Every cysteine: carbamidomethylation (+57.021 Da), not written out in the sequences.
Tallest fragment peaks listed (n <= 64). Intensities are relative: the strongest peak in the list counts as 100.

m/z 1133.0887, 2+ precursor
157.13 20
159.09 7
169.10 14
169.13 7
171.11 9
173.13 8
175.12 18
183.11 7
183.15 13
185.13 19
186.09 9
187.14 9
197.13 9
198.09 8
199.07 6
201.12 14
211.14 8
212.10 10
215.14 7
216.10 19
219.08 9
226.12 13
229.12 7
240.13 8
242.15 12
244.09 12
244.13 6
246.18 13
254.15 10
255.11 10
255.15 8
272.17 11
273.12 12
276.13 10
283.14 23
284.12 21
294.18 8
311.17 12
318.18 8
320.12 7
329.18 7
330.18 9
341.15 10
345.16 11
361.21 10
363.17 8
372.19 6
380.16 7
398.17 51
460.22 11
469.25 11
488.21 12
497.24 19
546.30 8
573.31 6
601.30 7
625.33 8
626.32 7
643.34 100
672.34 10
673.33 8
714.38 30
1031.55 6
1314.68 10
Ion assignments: 246.18 = y2, 361.21 = y3, 546.30 = y5, 643.34 = y6, 714.38 = y7, 1031.55 = y10, 1314.68 = y13, 185.13 = b2, 242.15 = b3, 329.18 = b4, 625.33 = y6-H2O, 626.32 = y6-NH3, 311.17 = b4-H2O, 673.33 = b7-H2O, 157.13 = a2, 226.12 = int APG, 244.09 = int ADG, 255.11 = int GSQ-H2O, 273.12 = int GSQ, 283.14 = int PGQ, 284.12 = int PAD, 318.18 = int GFL, 320.12 = int DGF, 341.15 = int PADG, 345.16 = int SQF-H2O, 363.17 = int SQF, 398.17 = int PGQD, 497.24 = int PGQDV, 601.30 = int PADGFL
Candidates:
- ALGSQFSIFPADGFLAPGQDVK	good, 90%
Calculated monoisotopic mass: 2264.1477 Da; Precursor error: +6.7 ppm; Backbone bonds with an ion: 10 of 21; From protein: Uncharacterized protein (CHLRE_01g025400v5, A0A2K3E6E5); Neutral mass: 2264.163 Da

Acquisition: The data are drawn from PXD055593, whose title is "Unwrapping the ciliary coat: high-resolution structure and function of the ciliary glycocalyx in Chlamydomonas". Origin (species): Chlamydomonas reinhardtii. Digest: trypsin. Tandem mass spectra were obtained on Q Exactive HF by means of HCD fragmentation.